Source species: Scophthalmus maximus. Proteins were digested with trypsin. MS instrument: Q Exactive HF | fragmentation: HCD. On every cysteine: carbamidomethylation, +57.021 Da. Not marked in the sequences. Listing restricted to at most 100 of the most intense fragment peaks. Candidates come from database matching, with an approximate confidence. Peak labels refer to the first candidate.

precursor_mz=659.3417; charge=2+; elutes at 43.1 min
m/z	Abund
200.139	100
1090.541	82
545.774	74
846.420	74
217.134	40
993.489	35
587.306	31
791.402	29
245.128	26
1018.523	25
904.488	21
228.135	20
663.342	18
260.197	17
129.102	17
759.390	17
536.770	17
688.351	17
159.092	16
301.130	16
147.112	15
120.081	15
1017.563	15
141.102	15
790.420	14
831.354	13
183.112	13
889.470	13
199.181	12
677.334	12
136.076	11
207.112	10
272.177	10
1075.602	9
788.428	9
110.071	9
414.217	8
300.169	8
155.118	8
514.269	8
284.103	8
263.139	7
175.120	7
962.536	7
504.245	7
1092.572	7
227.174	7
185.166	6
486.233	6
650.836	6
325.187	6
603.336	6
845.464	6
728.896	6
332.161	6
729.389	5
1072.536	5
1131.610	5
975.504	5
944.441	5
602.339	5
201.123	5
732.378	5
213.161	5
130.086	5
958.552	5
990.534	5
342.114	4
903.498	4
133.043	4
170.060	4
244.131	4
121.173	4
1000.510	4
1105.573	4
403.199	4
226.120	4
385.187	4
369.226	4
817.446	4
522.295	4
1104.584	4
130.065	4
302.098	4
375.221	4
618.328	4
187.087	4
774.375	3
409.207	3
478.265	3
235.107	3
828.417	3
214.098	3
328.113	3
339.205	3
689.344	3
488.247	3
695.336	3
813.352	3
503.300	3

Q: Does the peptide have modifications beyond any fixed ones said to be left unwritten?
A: No.

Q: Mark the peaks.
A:
147.112  y1
260.197  y2
375.221  y3
587.306  y5
688.351  y6
759.390  y7
846.420  y8
993.489  y9
1090.541  y10
545.774  y10^2+
228.135  b2
325.187  b3
828.417  b8
129.102  y1-H2O
130.086  y1-NH3
488.247  y9-H2O^2+
1072.536  y10-H2O
536.770  y10-H2O^2+
200.139  a2
217.134  int PF-CO
245.128  int PF
328.113  int PDD
332.161  int PFS
403.199  int PFSA
504.245  int PFSAT
120.081  Imm-F

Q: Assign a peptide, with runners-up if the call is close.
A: NLPFSATPDDLK - 99%
Looks chimeric with: SFGQTPCQLLIEPHPPR, charge 3, m/z 659.67; its peaks: y1 175.120, b2 235.107, y3 369.226, y5 603.336, y6 732.378, y7 845.464, y8 958.552